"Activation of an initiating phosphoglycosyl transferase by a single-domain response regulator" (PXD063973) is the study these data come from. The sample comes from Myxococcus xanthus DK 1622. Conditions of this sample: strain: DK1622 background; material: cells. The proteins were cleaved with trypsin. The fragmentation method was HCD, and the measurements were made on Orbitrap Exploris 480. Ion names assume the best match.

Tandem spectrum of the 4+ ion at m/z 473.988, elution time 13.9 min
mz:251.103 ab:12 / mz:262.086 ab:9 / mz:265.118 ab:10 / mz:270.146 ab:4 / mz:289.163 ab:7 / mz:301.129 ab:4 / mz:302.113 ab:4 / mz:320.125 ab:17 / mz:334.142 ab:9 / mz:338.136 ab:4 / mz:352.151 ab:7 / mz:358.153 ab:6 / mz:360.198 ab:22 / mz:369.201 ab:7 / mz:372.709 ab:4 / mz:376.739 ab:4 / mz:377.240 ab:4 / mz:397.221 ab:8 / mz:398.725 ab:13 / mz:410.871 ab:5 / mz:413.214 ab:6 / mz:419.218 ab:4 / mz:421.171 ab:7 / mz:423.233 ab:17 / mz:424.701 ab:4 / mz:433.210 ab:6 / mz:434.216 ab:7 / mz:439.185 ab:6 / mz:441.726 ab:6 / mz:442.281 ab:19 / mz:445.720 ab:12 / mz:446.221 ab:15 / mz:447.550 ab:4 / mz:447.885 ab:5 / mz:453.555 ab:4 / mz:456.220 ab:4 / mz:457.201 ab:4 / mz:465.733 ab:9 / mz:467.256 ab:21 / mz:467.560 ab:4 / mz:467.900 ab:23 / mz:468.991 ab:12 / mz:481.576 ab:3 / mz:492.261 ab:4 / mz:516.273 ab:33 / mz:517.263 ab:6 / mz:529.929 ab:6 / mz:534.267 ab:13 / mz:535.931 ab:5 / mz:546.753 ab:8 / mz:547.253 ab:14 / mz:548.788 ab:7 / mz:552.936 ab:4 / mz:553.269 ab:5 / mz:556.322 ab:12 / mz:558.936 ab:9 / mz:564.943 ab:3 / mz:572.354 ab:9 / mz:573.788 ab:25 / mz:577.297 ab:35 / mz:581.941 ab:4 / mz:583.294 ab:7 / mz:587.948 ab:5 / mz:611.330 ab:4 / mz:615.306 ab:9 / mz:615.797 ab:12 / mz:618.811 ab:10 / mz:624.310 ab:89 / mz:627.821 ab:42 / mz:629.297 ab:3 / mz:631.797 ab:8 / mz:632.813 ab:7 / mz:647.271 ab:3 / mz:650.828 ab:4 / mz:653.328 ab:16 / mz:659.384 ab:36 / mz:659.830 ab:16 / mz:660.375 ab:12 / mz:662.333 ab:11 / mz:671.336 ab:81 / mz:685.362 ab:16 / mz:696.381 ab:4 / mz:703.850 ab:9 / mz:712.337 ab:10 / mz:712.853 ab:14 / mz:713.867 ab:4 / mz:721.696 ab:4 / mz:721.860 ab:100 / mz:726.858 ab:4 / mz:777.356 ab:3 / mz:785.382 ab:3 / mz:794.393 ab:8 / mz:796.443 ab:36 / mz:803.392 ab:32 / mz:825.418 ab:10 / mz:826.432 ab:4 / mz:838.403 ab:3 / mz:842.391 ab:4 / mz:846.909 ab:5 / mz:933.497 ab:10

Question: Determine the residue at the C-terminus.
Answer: Arginine, R.

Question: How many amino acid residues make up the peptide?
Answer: 17 residues in total.

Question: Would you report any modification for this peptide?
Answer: None.

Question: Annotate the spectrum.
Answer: 289.163 -> y2 +NR | 360.198 -> y3 +A | 572.354 -> y5 +VL | 659.384 -> y6 +S | 796.443 -> y7 +H | 398.725 -> y7²⁺ | 933.497 -> y8 +H | 467.256 -> y8²⁺ | 548.788 -> y9²⁺ +Y | 577.297 -> y10²⁺ +G | 627.821 -> y11²⁺ +T | 671.336 -> y12²⁺ +S | 721.860 -> y13²⁺ +T | 481.576 -> y13³⁺ | 803.392 -> y14²⁺ +Y | 535.931 -> y14³⁺ | 846.909 -> y15²⁺ +S | 564.943 -> y15³⁺ | 618.811 -> y11-H2O²⁺ | 662.333 -> y12-H2O²⁺ | 712.853 -> y13-H2O²⁺ | 794.393 -> y14-H2O²⁺ | 838.403 -> y15-NH3²⁺ | 270.146 -> b3-H2O | 433.210 -> b4-H2O | 251.103 -> internal SY | 265.118 -> internal YT | 301.129 -> internal YH | 320.125 -> internal SSY-H2O | 338.136 -> internal SSY | 358.153 -> internal GYH | 439.185 -> internal SSYT

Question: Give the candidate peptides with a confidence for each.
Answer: ISSYTSTGYHHSVLANR (very high)
Another precursor seems to contribute: STYNQLEDVHGR, 3+, precursor 473.56. Ions: 352.151 -> b3 | 369.201 -> y3 | 583.294 -> y5 | 712.337 -> y6 | 825.418 -> y7